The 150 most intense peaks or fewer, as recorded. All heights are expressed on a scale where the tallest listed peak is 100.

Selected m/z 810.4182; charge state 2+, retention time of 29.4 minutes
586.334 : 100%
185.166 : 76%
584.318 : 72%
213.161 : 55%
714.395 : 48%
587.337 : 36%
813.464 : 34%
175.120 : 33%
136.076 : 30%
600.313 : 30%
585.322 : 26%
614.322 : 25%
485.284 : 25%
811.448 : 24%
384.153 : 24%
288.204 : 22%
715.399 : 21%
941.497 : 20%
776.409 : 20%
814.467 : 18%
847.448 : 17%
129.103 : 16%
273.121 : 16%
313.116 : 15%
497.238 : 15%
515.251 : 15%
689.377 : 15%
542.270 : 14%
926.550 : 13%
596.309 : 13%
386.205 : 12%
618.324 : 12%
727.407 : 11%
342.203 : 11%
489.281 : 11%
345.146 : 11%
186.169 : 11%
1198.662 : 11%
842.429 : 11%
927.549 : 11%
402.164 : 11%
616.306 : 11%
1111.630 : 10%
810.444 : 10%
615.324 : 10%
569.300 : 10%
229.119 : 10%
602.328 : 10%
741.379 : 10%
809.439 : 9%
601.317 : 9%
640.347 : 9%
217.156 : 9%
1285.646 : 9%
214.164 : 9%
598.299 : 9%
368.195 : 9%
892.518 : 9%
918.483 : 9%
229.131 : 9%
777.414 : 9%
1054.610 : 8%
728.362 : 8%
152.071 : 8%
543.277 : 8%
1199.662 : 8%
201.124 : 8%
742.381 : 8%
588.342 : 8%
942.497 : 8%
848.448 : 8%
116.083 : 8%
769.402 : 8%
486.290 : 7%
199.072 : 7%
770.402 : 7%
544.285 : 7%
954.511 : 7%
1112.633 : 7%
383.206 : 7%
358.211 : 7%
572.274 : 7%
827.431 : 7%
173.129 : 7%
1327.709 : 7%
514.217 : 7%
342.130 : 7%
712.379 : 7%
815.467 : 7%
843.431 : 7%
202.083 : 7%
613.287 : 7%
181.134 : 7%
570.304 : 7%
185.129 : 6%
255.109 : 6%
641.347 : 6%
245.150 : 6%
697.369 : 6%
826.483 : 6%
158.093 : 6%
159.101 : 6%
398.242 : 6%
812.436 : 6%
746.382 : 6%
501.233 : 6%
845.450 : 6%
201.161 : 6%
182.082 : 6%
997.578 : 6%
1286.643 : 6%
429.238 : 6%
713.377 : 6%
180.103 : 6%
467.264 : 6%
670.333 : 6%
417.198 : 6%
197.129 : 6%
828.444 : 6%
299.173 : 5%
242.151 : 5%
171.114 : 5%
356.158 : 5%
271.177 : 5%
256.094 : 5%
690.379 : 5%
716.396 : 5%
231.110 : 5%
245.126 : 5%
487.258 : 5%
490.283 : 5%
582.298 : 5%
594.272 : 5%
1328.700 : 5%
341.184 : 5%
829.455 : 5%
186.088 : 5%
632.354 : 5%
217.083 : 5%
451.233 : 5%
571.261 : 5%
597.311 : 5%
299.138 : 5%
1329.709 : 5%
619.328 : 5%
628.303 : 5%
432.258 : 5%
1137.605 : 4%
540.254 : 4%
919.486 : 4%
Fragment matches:
175.12,y1 +R
485.28,y4 +PVN
614.32,y5 +E
186.09,b2 +GQ
299.17,b3 +L
398.24,b4 +V
618.32,b6 +YG
746.38,b7 +Q
596.31,y5-H2O
697.37,y6-CH4SO
810.44,y7-CH4SO
600.31,b6-H2O
728.36,b7-H2O
842.43,b8-NH3
158.09,a2
271.18,a3
136.08,imm(Y)
486.29,y4 M+1
597.31,y5-H2O M+1
601.32,b6-H2O M+1
615.32,y5 M+1
619.33,b6 M+1
843.43,b8-NH3 M+1
Call: GQLVYGQLM(+15.99)EPVNR (98%)
PTMs: oxidation on M9
Formula: C70H114N20O22S
Monoisotopic mass: 1618.8137 Da
Precursor mass error: +5.0 ppm
Bond coverage: 8 of 13
Protein match: Protein FAM171B (FAM171B, Q6P995)

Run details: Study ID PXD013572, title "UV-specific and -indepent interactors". Origin (species): Homo sapiens. Sample conditions: strain: U2OS Flp-In/T-REx; material: cells, chromatin-enriched fraction; treatment: UV-C irradiation; dose: 20 J/m2; time: 1 h after UV; medium: DMEM with 10% fetal bovine serum. Digestion of the proteins employed trypsin. Fragment spectra were generated by HCD and measured on Q Exactive.